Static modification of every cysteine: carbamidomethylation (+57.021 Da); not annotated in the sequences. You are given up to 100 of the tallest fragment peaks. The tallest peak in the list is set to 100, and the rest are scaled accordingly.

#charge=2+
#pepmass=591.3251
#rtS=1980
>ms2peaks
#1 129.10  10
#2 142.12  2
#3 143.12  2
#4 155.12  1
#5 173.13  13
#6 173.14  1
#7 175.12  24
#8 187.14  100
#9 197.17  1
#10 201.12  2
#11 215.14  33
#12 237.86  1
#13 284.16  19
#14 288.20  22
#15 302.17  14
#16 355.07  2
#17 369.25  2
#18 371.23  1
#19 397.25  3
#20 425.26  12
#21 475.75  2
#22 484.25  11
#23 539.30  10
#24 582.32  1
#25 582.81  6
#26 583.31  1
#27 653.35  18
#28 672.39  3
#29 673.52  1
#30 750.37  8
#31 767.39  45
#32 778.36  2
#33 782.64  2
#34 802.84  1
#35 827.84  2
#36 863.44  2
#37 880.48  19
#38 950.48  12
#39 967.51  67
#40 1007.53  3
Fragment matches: 175.12 -> y1 | 288.20 -> y2 | 425.26 -> y3 | 539.30 -> y4 | 653.35 -> y5 | 767.39 -> y6 | 880.48 -> y7 | 967.51 -> y8 | 484.25 -> y8(2+) | 215.14 -> b2 | 302.17 -> b3 | 1007.53 -> b9 | 750.37 -> y6-NH3 | 863.44 -> y7-NH3 | 950.48 -> y8-NH3 | 475.75 -> y8-NH3(2+) | 284.16 -> b3-H2O | 397.25 -> b4-H2O | 187.14 -> a2 | 582.32 -> precursor-H2O(2+) | 582.81 -> precursor-NH3(2+) | 173.13 -> internal-LS-CO | 201.12 -> internal-LS
Peptide candidates:
1. TLSLNNNHLR - 99%
Formula: C49H84N18O16 | Mass error: +3.7 ppm | Species: Homo sapiens | Order not fixed by the main ion series: T1-L2

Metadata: Origin (species): Homo sapiens. MS/MS fragmentation: HCD.